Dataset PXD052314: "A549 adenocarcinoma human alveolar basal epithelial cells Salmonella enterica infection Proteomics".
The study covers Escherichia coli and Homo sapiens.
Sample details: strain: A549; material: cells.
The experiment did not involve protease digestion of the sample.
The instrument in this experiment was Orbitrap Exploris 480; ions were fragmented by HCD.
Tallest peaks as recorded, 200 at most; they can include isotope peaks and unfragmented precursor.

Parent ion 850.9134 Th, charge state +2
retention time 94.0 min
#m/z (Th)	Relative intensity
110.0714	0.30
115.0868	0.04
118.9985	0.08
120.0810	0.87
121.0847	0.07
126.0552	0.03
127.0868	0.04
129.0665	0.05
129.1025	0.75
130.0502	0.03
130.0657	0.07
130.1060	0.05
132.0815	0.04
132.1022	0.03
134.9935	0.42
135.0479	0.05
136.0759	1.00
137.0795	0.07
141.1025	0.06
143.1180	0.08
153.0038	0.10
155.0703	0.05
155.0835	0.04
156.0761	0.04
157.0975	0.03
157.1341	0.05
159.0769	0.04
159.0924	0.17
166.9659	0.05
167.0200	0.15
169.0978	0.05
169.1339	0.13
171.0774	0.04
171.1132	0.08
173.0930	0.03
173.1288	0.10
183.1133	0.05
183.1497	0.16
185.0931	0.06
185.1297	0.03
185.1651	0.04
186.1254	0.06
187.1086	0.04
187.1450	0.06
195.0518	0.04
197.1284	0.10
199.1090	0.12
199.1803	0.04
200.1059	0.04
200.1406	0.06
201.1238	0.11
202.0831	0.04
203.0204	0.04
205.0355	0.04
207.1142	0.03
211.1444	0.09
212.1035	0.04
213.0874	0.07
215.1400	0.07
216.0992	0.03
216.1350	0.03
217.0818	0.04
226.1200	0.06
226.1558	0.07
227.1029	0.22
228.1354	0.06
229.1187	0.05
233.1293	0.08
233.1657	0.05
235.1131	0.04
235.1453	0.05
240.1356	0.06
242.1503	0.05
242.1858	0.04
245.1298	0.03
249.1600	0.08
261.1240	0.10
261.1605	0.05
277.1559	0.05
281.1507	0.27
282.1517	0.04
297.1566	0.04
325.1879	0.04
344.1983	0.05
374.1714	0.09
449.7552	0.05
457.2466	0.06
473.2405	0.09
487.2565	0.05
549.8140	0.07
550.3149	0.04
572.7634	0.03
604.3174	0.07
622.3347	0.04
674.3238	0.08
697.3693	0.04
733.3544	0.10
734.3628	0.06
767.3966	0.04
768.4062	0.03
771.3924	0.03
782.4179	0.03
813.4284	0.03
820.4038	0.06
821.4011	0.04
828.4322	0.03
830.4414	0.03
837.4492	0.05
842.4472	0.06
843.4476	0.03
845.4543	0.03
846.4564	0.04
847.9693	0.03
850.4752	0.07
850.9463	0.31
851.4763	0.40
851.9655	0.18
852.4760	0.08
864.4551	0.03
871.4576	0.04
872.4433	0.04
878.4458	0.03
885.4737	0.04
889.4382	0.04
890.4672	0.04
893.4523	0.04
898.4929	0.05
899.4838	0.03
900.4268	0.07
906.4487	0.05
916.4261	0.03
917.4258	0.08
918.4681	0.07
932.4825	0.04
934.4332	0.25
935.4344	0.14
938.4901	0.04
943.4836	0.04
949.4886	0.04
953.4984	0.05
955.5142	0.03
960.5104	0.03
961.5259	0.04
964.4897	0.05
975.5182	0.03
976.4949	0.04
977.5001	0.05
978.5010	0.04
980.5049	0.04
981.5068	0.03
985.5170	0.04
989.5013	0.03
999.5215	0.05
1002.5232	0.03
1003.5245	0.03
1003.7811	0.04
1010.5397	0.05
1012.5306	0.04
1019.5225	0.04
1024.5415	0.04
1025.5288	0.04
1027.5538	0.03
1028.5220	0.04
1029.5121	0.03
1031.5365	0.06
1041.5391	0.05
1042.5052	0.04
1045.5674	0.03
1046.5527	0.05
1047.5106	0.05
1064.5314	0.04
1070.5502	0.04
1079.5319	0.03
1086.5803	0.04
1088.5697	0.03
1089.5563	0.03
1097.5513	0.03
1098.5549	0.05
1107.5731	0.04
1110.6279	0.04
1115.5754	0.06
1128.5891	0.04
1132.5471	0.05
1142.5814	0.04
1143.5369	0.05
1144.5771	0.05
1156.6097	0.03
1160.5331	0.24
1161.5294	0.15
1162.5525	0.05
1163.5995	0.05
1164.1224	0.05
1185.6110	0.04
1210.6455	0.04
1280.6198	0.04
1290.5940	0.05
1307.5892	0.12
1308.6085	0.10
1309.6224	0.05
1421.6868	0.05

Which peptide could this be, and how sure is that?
{"PYPVFESNPEFLYV": 0.99}

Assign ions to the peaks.
281.15 → y2
767.40 → y6
261.12 → b2
457.25 → b4
604.32 → b5
733.35 → b6
820.40 → b7
934.43 → b8
1160.53 → b10
1307.59 → b11
916.43 → b8-H2O
233.13 → a2
344.20 → int PVF
374.17 → int PEF
473.24 → int PVFE
487.26 → int PEFL
120.08 → imm. F
136.08 → imm. Y
121.08 → imm. F 13C
137.08 → imm. Y 13C
282.15 → y2 13C
734.36 → b6 13C
768.41 → y6 13C
821.40 → b7 13C
935.43 → b8 13C
1161.53 → b10 13C